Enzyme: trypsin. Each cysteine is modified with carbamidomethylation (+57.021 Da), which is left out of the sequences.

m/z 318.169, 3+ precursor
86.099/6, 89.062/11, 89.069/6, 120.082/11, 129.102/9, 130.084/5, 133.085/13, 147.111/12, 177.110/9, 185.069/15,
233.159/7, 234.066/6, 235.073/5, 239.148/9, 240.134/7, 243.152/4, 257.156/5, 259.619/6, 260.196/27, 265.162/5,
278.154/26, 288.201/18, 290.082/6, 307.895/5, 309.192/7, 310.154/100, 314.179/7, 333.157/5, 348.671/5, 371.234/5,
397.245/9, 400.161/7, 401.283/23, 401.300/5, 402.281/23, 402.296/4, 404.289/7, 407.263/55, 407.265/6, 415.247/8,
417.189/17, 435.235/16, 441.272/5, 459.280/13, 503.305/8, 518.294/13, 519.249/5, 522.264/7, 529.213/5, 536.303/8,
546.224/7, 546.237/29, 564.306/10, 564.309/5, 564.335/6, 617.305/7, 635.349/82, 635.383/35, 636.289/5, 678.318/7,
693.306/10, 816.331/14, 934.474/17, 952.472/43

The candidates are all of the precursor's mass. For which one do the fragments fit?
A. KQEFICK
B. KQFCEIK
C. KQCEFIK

C, KQCEFIK. In terms of matched b and y ions, the counts are 3 for A, 5 for B and 9 for C.

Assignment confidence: 90%
Interpreted peaks: 147.111 y(1), 260.196 y(2), 407.265 y(3), 536.303 y(4), 348.671 y(5)(2+), 257.156 b(2), 417.189 b(3), 546.237 b(4), 693.306 b(5), 129.102 y(1)-18, 130.084 y(1)-17, 518.294 y(4)-18, 678.318 y(5)-18, 239.148 b(2)-18, 240.134 b(2)-17, 400.161 b(3)-17, 529.213 b(4)-17, 86.099 immonium L/I, 120.082 immonium F